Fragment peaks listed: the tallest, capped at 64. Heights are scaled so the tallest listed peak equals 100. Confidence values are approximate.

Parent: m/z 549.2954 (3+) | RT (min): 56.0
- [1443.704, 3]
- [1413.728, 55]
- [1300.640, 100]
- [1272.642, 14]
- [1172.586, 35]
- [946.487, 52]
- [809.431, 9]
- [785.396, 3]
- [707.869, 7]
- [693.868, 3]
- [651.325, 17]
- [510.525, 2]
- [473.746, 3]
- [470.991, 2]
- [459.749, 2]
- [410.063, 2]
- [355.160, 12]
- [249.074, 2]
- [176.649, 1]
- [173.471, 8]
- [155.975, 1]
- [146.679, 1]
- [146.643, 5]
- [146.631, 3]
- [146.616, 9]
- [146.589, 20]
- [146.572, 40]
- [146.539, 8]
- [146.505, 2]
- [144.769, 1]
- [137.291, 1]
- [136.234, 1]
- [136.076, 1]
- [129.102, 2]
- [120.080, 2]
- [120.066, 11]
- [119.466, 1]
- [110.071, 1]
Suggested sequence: TYRQLFHPEQLIT
Assignment confidence: 0.80
Alternative assignments: TYRQIFHPEQLIT (confidence 0.15)
Measured neutral mass: 1644.864 Da
What each peak is (best match):
imm. H: 110.071
y1: 120.066
imm. F: 120.080
imm. Y: 136.076
int(PEQ): 355.160
b7²⁺: 473.746
b6: 809.431
b7: 946.487
b9: 1172.586
a10: 1272.642
b10: 1300.640
b11: 1413.728

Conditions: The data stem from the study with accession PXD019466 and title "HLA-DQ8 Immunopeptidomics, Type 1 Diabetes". Species: Homo sapiens. Recorded for this sample: material: B lymphoblastoid cells (EBV-transformed), HLA-DQ8 immunopurified peptides; extract: anti-HLA-DQ immunoaffinity, acid elution. Data were acquired on peptides that had not been treated with a protease. Acquisition was done on Orbitrap Fusion.